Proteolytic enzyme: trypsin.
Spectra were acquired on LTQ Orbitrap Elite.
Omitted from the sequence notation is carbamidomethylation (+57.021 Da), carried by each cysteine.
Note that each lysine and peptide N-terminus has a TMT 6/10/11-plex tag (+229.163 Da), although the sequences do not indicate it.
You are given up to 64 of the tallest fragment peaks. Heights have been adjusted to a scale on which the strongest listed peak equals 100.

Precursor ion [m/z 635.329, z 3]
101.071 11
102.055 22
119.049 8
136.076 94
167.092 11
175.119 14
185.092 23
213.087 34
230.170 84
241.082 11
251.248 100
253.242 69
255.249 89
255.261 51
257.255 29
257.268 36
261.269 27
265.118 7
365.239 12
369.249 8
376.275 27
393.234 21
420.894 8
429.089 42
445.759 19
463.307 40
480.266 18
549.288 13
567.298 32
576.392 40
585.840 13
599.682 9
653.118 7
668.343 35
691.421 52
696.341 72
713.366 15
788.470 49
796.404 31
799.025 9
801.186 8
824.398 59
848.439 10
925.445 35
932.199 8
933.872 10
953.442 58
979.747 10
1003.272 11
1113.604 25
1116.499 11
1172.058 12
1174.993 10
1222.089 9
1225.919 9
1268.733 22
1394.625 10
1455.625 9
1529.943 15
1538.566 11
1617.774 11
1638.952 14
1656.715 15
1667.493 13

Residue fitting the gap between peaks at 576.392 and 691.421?
Gap of 115.029 observed, consistent with residue mass 115.027 for aspartate (D).

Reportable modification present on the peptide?
No, none.

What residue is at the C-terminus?
Lysine, K.

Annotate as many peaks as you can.
y1 +K: 376.275
y2 +S: 463.307
y3 +L: 576.392
y4 +D: 691.421
y5 +P: 788.470
b1 +Y: 393.234
b2 +S: 480.266
b3 +S: 567.298
b4 +E: 696.341
b5 +Q: 824.398
b6 +E: 953.442
b7 +Y: 1116.499
b3-H2O: 549.288
a1: 365.239
a4: 668.343
a5: 796.404
a6: 925.445
immonium Q: 101.071
immonium E: 102.055
immonium Y: 136.076
intact tag: 230.170

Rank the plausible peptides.
1) YSSEQEYPDLSK | 0.99